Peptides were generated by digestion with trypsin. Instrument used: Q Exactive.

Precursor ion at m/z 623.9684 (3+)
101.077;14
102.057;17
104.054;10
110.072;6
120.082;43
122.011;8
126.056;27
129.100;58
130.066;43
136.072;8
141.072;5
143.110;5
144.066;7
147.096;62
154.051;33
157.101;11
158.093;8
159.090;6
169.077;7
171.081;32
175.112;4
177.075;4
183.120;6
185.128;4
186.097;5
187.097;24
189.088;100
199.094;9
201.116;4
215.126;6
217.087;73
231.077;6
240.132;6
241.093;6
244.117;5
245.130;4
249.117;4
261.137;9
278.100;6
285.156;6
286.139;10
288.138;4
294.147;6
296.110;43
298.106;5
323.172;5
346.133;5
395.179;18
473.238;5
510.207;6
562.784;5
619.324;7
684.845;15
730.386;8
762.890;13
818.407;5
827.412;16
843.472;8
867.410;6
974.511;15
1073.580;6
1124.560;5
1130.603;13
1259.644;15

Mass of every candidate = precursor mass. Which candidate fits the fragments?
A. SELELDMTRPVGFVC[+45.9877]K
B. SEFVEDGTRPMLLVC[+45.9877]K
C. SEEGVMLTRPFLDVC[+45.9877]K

Answer C: SEEGVMLTRPFLDVC[+45.9877]K. The b and y ions that match come to 3 for A, 3 for B and 10 for C.

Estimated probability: 99%
Peak identities:
102.057: immonium E
104.054: immonium M
120.082: immonium F
189.088: a2
278.100: y2-H2O
286.139: int. EGV
288.138: int. GVM
296.110: y2
395.179: y3
473.238: int. PFLD
510.207: y4
562.784: y9++
619.324: y10++
684.845: y11++
762.890: y13++
818.407: y14-H2O++
827.412: y14++
867.410: y7
1124.560: y9